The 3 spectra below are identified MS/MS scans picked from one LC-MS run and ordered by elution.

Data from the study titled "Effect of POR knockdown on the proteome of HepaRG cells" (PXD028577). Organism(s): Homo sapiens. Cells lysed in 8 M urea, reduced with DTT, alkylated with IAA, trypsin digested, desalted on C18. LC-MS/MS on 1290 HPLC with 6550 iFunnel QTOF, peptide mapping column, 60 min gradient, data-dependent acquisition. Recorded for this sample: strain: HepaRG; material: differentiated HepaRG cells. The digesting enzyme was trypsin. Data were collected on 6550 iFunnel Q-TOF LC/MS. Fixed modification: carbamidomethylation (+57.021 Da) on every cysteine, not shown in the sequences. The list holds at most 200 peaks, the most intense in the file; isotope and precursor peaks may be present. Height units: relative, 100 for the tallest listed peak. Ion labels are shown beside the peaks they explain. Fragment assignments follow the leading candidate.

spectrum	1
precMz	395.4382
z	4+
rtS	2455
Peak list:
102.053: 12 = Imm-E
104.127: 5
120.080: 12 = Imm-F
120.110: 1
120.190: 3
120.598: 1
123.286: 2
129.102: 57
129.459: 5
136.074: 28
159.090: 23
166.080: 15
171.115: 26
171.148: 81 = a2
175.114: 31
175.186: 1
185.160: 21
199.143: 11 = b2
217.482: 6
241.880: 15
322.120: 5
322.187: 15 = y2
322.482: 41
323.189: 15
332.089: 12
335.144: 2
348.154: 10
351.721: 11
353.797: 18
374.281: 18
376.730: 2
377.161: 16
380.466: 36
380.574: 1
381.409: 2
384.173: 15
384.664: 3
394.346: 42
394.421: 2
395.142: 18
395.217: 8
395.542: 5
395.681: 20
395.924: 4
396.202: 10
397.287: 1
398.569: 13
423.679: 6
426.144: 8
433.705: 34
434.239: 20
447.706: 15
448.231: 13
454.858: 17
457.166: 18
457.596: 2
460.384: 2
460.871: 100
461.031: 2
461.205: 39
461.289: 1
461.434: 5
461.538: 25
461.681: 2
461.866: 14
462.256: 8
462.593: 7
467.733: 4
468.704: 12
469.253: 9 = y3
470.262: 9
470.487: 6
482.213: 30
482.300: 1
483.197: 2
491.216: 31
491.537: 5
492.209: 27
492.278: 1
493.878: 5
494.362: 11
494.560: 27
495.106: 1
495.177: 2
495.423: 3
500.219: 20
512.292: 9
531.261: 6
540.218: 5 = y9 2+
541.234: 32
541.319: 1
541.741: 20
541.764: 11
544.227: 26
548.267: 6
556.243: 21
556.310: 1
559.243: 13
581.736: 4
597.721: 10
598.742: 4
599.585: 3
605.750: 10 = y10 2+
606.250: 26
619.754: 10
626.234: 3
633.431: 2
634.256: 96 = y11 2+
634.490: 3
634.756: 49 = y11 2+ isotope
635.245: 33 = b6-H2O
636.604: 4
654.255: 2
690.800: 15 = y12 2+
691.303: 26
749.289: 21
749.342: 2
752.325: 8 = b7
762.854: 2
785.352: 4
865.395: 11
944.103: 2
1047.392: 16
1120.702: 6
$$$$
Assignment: VVIGMDVAASEFFR with a calcium ion in place of two protons (+37.947 Da) (unlocalised)
Conf.: 0.90
Other candidates: -
Protein match: Alpha-enolase (ENO1, P06733)

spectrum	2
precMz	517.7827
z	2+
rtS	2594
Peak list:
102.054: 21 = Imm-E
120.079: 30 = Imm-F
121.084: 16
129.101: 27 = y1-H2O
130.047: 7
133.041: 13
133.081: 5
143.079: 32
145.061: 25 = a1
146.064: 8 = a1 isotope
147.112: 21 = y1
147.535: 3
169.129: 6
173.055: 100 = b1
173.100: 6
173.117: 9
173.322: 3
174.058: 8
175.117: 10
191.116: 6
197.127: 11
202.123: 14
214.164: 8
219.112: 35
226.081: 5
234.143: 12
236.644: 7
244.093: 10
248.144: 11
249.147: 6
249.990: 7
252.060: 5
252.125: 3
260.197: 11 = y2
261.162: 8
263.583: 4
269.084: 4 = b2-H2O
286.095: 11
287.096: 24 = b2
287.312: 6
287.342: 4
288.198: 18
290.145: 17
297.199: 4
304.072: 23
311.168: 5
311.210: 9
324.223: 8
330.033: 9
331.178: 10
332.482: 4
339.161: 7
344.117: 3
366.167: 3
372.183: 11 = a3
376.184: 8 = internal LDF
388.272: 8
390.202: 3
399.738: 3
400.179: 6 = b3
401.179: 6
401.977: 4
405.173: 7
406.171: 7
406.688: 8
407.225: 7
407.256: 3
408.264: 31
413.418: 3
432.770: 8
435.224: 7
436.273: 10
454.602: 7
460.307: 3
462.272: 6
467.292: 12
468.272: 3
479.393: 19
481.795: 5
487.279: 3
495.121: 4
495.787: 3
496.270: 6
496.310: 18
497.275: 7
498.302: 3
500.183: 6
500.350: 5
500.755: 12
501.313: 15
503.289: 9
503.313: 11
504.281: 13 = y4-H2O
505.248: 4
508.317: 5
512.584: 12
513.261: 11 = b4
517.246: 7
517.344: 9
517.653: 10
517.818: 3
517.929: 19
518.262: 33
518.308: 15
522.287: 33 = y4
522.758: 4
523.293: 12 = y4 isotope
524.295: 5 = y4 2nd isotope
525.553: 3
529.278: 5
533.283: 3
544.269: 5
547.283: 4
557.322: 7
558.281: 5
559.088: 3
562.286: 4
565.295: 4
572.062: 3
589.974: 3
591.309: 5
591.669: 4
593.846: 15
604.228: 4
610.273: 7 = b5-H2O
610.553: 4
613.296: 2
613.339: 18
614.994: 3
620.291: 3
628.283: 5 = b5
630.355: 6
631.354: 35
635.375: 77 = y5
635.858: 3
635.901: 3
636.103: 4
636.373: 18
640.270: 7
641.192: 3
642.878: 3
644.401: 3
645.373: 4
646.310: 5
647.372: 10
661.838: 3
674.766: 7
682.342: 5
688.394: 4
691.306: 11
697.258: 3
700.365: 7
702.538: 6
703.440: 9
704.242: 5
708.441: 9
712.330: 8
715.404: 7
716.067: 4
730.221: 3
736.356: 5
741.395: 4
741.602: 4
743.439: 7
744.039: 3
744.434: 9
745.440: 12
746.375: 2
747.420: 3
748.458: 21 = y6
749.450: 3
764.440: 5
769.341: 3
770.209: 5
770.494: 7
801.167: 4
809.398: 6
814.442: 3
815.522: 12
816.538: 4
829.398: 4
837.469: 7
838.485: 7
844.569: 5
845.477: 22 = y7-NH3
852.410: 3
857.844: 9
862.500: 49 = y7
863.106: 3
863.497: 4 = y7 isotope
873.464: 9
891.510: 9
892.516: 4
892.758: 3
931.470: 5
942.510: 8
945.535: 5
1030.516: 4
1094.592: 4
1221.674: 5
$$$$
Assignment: [+43.0058]-ENLLDFIK
Conf.: 0.90
Other candidates: -
Protein match: Protein disulfide-isomerase (P4HB, P07237)

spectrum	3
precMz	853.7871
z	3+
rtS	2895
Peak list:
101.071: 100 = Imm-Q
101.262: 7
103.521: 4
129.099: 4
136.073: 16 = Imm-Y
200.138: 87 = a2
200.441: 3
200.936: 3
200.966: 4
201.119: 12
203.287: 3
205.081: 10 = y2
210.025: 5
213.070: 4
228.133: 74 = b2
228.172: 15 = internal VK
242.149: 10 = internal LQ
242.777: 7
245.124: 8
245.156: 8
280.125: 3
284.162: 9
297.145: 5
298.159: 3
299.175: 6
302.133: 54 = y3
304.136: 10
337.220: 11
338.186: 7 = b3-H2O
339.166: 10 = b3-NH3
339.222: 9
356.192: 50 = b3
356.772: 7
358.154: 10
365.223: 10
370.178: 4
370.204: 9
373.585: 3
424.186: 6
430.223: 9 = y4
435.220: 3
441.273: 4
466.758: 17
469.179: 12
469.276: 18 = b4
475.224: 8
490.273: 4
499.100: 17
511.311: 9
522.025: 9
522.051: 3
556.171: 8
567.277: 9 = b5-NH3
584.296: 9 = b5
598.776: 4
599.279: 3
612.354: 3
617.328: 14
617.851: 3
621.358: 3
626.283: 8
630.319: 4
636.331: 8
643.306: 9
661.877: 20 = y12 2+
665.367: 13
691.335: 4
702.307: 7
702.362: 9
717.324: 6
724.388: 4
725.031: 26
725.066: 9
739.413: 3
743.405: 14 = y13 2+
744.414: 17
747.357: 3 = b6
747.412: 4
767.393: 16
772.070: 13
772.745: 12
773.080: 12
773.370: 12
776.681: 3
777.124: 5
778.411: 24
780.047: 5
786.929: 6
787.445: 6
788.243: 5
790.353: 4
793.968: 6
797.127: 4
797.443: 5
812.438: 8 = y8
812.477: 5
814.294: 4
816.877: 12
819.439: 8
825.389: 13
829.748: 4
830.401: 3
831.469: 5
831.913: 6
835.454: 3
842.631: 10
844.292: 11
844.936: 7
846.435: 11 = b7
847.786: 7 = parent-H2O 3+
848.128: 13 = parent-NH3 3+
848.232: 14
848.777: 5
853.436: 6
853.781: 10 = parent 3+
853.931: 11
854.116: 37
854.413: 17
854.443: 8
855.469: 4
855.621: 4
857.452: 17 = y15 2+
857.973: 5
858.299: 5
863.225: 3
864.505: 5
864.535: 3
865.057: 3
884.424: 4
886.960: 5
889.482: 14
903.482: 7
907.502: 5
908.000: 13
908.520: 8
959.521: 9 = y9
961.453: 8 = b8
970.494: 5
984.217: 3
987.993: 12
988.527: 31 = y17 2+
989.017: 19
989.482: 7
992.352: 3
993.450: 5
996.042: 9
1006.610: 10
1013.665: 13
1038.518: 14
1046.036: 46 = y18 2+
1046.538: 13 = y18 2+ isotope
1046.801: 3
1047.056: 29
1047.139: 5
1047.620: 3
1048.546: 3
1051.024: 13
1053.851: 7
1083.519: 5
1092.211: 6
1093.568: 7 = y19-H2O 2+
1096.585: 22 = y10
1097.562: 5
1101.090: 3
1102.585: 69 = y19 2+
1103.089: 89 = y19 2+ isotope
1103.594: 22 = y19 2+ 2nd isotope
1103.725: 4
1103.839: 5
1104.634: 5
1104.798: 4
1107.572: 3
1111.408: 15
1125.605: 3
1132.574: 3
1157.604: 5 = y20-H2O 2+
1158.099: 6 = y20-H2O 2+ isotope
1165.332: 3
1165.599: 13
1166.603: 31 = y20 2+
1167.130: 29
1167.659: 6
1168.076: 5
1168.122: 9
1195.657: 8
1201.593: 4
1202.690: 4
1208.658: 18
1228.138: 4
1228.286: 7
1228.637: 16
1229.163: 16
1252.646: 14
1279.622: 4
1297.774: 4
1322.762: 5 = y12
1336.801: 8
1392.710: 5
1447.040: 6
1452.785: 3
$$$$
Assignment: NLQLDYVDLYLIHFPVSVKPGE
Conf.: 0.99
Other candidates: -